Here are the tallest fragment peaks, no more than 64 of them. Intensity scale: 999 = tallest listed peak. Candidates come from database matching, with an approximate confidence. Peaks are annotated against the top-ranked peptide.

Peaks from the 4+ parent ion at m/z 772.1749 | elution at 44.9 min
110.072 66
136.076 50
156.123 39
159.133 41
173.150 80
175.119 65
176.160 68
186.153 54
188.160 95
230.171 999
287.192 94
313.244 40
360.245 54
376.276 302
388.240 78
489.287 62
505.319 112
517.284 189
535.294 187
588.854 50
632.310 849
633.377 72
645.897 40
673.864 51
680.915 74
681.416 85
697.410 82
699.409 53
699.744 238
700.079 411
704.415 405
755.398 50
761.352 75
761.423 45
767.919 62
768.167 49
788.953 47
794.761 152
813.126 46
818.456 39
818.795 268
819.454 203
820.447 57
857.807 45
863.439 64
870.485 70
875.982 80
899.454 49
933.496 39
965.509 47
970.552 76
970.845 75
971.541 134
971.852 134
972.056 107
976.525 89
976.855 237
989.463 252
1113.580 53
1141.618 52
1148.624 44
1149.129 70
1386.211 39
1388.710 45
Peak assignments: 376.28 y1; 505.32 y2; 633.38 y3; 704.42 y4; 588.85 y6++; 680.92 y8++; 788.95 y10++; 870.49 y11++; 699.74 y12+++; 818.80 y15+++; 287.19 b1; 388.24 b2; 517.28 b3; 632.31 b4; 761.35 b5; 989.46 b7; 673.86 b8++; 755.40 b9++; 863.44 b11++; 794.76 b15+++; 360.25 a2; 489.29 a3; 767.92 p-NH3++++; 136.08 immonium Y; 230.17 tag ion; 681.42 y8++ isotope; 700.08 y12+++ isotope; 768.17 p-NH3++++ isotope
Peptide: (tmt)-GTEDELDK(tmt)YSEALK(tmt)DAQEK(tmt)
Estimated confidence: 0.99
Modifications: a TMT 6/10/11-plex tag on the N-terminus, a TMT 6/10/11-plex tag on K8, a TMT 6/10/11-plex tag on K14 and a TMT 6/10/11-plex tag on K19; Elemental formula: C123[13C]16H225N27[15N]4O46; Calculated monoisotopic mass: 3084.6638 Da; Explained intensity: 66%; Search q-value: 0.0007; Measured neutral mass: 3084.670 Da

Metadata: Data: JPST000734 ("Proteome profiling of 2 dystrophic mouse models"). The sample originates from Mus musculus. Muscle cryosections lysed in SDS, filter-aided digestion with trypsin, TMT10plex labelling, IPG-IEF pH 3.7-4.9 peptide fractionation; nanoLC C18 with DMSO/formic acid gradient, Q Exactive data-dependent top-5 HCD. Experimental condition: strain: C57BL/6 background; material: tibialis anterior muscle; health: mixed: healthy and Duchenne muscular dystrophy models; time: 80 weeks of age; multiplexed genotypes: wild type, mdx, mdx52 (3 mice each); fraction: IEF fraction 27. The proteins had been digested by trypsin. Spectra were acquired by HCD fragmentation; the instrument was Q Exactive.